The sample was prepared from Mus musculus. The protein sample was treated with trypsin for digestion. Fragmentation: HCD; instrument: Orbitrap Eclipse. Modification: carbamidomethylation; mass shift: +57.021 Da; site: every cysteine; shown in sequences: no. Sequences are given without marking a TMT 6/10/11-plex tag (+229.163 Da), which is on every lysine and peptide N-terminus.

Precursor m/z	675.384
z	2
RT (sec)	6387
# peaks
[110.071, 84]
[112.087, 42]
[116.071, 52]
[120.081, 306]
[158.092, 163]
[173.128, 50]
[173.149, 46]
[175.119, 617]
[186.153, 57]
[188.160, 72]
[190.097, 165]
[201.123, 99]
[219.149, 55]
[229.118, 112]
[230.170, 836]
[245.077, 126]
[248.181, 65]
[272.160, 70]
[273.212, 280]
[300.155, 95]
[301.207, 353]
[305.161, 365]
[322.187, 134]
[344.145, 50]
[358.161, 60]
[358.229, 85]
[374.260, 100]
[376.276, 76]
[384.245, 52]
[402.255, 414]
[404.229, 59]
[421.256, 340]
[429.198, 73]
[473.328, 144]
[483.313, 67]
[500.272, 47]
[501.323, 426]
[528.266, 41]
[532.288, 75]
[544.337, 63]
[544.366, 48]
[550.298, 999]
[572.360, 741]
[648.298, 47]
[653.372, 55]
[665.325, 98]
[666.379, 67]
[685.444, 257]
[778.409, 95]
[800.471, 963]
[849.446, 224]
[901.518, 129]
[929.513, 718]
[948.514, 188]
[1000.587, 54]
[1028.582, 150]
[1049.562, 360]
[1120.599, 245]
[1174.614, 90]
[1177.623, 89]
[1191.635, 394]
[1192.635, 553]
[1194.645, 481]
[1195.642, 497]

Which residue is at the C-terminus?
It is arginine (R).

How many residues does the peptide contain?
Its length is 10 residues.

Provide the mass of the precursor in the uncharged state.
(m/z − 1.00728) × 2 = 1348.753 Da.

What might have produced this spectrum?
ATVALDEVFR (prob. 0.99)

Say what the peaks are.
[(112.09, "immonium R-17"), (120.08, "immonium F"), (158.09, "y1-17"), (173.13, "internal TV-28"), (175.12, "y1"), (201.12, "internal TV"), (229.12, "internal LD"), (230.17, "whole tag"), (245.08, "internal DE"), (272.16, "internal TVA"), (273.21, "a1"), (300.16, "internal ALD"), (301.21, "b1"), (305.16, "y2-17"), (322.19, "y2"), (344.15, "internal DEV"), (358.16, "internal LDE"), (374.26, "a2"), (384.25, "b2-18"), (402.26, "b2"), (404.23, "y3-17"), (421.26, "y3"), (429.20, "internal ALDE"), (473.33, "a3"), (483.31, "b3-18"), (501.32, "b3"), (532.29, "y4-18"), (544.37, "a4"), (550.30, "y4"), (572.36, "b4"), (648.30, "y5-17"), (665.33, "y5"), (666.38, "precursor-18(2+)"), (685.44, "b5"), (778.41, "y6"), (800.47, "b6"), (849.45, "y7"), (901.52, "a7"), (929.51, "b7"), (948.51, "y8"), (1000.59, "a8"), (1028.58, "b8"), (1049.56, "y9")]